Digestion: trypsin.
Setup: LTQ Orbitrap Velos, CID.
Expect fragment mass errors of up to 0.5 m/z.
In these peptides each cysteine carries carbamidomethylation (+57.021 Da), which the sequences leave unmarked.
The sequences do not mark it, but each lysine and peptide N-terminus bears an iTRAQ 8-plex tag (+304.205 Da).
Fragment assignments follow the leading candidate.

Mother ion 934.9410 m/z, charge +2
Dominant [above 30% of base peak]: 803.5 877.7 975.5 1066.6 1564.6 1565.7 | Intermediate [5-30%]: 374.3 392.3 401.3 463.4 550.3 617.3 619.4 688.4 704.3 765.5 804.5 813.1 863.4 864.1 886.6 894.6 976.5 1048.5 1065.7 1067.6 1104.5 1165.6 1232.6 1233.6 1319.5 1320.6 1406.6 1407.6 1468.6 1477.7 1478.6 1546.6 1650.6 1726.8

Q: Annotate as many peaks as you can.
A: y3 +REP (401.3), y5 +SE (617.3), y6 +S (704.3), y7 +V (803.5), y9 +GD (975.5), y10 +E (1104.5), y12 +GA (1232.6), y13 +S (1319.5), y14 +S (1406.6), y15 +A (1477.7), b1 +S (392.3), b2 +A (463.4), b3 +S (550.3), b6 +SGA (765.5), b7 +E (894.6), b9 +GD (1066.6), b10 +V (1165.6), b13 +SSE (1468.6), b14++ +R (813.1), b15++ +E (877.7), b4-H2O (619.4), b9-H2O (1048.5), y7 isotope (804.5), y9 isotope (976.5), b9 isotope (1067.6), y12 isotope (1233.6), y13 isotope (1320.6), y14 isotope (1407.6), y15 isotope (1478.6)

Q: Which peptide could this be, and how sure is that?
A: SASSGAEGDVSSEREP
Assignment confidence: firm
Not ruled out: none found

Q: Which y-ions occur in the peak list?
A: y3, y5, y6, y7, y9, y10, y12, y13, y14 and y15.